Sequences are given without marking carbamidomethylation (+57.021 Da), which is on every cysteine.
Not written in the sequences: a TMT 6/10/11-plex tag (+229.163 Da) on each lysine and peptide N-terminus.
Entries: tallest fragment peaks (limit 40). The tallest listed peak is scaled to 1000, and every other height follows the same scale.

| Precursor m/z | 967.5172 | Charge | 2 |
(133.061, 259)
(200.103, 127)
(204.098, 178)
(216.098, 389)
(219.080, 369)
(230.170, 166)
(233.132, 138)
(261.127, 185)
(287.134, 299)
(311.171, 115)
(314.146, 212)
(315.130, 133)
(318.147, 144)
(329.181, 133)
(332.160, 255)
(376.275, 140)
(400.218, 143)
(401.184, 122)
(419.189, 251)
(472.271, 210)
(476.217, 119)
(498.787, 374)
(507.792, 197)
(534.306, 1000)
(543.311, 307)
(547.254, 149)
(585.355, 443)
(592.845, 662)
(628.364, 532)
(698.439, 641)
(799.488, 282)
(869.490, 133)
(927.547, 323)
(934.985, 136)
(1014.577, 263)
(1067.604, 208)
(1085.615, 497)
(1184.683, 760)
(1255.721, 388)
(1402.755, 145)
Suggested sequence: NQILTQSAVAM(+15.99)LSQAN
Probability correct: 99%
Could also be: none
Modified residues: oxidation on M11 | Theoretical neutral mass: 1933.0142 Da | Explained intensity: 67% | Backbone bonds with an ion: 14 of 15 | Precursor neutral mass: 1933.020 Da | Order taken from the database: N1-Q2
Fragment matches:
(133.061, 259) "y1+"
(200.103, 127) "internal QA"
(204.098, 178) "y2+"
(216.098, 389) "internal QS"
(219.080, 369) "internal AM(+15.99)"
(230.170, 166) "whole tag"
(233.132, 138) "internal M(+15.99)L-CO"
(261.127, 185) "internal M(+15.99)L"
(287.134, 299) "internal QSA"
(311.171, 115) "internal LSQ-H2O"
(314.146, 212) "y3-H2O+"
(315.130, 133) "y3-NH3+"
(318.147, 144) "internal VAM(+15.99)"
(329.181, 133) "internal LSQ"
(332.160, 255) "y3+"
(376.275, 140) "unassigned"
(400.218, 143) "internal LSQA"
(401.184, 122) "unassigned"
(419.189, 251) "y4+"
(472.271, 210) "b2+"
(476.217, 119) "internal M(+15.99)LSQ"
(498.787, 374) "unassigned"
(507.792, 197) "unassigned"
(534.306, 1000) "unassigned"
(543.311, 307) "unassigned"
(547.254, 149) "unassigned"
(585.355, 443) "b3+"
(592.845, 662) "unassigned"
(628.364, 532) "unassigned"
(698.439, 641) "b4+"
(799.488, 282) "b5+"
(869.490, 133) "unassigned"
(927.547, 323) "b6+"
(934.985, 136) "unassigned"
(1014.577, 263) "b7+"
(1067.604, 208) "b8-H2O+"
(1085.615, 497) "b8+"
(1184.683, 760) "b9+"
(1255.721, 388) "b10+"
(1402.755, 145) "b11+"

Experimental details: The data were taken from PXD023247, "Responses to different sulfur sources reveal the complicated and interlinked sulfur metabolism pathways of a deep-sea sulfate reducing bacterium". Sample organism: Oceanidesulfovibrio marinus. The sample: run type: fraction series; strain: CS1; material: cells. Digest: trypsin. The mass spectrometer used was Q Exactive Plus, with HCD as the fragmentation method.